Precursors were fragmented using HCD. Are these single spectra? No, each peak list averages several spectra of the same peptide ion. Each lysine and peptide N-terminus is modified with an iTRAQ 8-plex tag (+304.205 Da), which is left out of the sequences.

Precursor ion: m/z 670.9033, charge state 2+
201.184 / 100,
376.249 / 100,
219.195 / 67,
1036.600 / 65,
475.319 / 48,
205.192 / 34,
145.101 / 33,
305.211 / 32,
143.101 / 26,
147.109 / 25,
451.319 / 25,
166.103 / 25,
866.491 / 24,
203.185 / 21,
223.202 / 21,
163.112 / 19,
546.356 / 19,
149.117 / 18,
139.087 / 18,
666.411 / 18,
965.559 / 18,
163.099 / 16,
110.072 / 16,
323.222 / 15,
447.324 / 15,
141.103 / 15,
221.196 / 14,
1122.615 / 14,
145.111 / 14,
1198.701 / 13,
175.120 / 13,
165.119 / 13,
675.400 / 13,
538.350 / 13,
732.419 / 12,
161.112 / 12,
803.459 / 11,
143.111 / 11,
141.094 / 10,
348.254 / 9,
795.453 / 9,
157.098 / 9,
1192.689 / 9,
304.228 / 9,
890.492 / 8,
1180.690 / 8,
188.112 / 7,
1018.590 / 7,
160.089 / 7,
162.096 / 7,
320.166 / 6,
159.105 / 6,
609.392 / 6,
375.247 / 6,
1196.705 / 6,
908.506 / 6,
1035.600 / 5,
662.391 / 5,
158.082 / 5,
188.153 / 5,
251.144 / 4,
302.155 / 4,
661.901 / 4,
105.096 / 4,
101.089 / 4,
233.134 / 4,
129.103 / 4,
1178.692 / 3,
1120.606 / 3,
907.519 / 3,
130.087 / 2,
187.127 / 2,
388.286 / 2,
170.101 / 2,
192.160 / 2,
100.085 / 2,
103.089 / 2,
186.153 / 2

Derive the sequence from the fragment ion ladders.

In neutral form, the 2+ precursor at m/z 670.9033 has a mass of 1339.792 Da.

y series, C-terminal end first, starting from the mass of water plus a proton (19.018):
y1 451.319: +432.301 = K(+304.21)
y2 538.350: +87.031 = S
y3 609.392: +71.042 = A
y4 666.411: +57.019 = G
y5 795.453: +129.042 = E
y6 866.491: +71.038 = A
y7 965.559: +99.068 = V
What remains between the final y ion and the whole peptide (MH+)? 375.24 = A with the terminal +304.21

Start at 1.007 (a proton) and follow the b series from the N-terminus:
b1 376.249: +375.242 = A with the terminal +304.21
b2 475.319: +99.070 = V
b3 546.356: +71.037 = A
b4 675.400: +129.044 = E
b5 732.419: +57.019 = G
b6 803.459: +71.040 = A
b7 890.492: +87.033 = S
Remainder from the last b ion to MH+ minus water: 432.30 = K(+304.21)

AVAEGASK matches; calculated mass 1339.792 Da.

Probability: 0.99
Marked peaks: 451.319 -> y1, 538.350 -> y2, 609.392 -> y3, 666.411 -> y4, 795.453 -> y5, 866.491 -> y6, 965.559 -> y7, 376.249 -> b1, 475.319 -> b2, 546.356 -> b3, 675.400 -> b4, 732.419 -> b5, 803.459 -> b6, 890.492 -> b7, 348.254 -> a1, 447.324 -> a2, 661.901 -> p-H2O^2, 662.391 -> p-NH3^2, 305.211 -> intact tag